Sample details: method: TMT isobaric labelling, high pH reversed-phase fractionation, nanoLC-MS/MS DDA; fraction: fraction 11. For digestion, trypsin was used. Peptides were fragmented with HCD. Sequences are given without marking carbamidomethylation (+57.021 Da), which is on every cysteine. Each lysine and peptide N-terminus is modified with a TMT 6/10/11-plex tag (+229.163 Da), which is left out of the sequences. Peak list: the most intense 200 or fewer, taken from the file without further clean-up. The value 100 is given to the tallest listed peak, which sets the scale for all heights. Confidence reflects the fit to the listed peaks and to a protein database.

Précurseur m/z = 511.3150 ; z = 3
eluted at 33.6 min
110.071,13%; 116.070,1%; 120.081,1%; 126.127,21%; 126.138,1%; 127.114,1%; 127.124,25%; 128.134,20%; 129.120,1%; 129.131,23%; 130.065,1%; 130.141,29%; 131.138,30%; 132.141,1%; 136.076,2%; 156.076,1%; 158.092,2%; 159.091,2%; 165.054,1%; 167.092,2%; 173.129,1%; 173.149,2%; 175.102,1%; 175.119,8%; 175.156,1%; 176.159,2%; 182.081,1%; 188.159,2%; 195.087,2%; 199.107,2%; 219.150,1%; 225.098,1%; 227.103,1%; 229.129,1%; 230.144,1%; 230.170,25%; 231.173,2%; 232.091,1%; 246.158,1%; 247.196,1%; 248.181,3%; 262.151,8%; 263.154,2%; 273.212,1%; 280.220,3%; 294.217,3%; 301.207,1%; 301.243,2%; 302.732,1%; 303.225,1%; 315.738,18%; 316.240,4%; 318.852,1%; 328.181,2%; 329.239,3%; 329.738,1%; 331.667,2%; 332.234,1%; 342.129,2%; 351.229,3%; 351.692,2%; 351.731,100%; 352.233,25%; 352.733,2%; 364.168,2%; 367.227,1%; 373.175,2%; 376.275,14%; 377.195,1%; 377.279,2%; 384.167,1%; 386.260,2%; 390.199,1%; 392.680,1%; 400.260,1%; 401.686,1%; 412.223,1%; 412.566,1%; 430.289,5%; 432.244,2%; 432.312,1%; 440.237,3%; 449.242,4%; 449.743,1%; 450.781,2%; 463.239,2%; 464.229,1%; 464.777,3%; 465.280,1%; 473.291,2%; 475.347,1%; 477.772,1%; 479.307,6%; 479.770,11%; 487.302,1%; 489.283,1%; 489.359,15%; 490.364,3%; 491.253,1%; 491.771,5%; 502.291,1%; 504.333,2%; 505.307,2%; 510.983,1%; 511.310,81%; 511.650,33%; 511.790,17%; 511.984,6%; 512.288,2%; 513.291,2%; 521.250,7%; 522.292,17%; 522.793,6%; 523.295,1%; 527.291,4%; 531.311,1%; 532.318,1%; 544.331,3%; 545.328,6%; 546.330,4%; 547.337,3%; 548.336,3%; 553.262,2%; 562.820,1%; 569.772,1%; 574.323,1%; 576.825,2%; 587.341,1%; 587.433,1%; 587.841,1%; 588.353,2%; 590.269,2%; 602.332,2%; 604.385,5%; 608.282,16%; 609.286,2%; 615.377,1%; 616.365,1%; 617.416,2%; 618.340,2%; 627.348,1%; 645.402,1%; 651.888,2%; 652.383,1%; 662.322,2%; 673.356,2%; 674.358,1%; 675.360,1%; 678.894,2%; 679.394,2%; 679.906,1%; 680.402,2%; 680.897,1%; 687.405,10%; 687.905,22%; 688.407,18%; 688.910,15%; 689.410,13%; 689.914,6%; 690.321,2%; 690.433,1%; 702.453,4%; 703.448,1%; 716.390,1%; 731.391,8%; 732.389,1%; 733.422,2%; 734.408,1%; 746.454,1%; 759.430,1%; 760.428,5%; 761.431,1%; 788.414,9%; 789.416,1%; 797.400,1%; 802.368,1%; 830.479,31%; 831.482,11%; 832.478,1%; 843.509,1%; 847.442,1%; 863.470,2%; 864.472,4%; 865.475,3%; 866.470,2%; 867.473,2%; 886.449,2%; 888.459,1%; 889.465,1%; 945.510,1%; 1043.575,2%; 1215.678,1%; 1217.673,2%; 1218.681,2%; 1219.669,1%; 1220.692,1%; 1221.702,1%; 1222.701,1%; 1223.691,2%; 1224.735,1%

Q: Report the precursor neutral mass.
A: A neutral mass of 1530.923 Da follows from (m/z − 1.00728) × 3.

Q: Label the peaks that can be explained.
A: 376.275: y1 +K, 489.359: y2 +I, 604.385: y3 +D, 733.422: y4 +E, 830.479: y5 +P, 945.510: y6 +D, 587.433: b1 +K, 294.217: b1++, 702.453: b2 +D, 351.731: b2++, 400.260: b3++ +P, 464.777: b4++ +E, 1043.575: b5 +D, 522.292: b5++, 505.307: prec-H2O+++, 511.310: prec+++, 342.129: internal DPE, 230.170: tag ion, 126.127: tag reporter, 127.124: tag reporter, 128.134: tag reporter, 129.131: tag reporter, 130.141: tag reporter, 131.138: tag reporter, 132.141: tag reporter 13C, 231.173: tag ion 13C, 352.233: b2++ 13C, 352.733: b2++ 13C2, 377.279: y1 13C, 465.280: b4++ 13C, 490.364: y2 13C, 522.793: b5++ 13C, 523.295: b5++ 13C2, 831.482: y5 13C, 832.478: y5 13C2

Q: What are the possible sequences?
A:
1. KDPEDIK (prob. 0.99)
Looks chimeric with: VTWDGHSGSMAR, 3+, precursor 511.59. Ions: 175.119: y1, 246.158: y2, 377.195: y3, 430.289: b2, 464.229: y4, 521.250: y5, 608.282: y6, 616.365: b3, 731.391: b4, 788.414: b5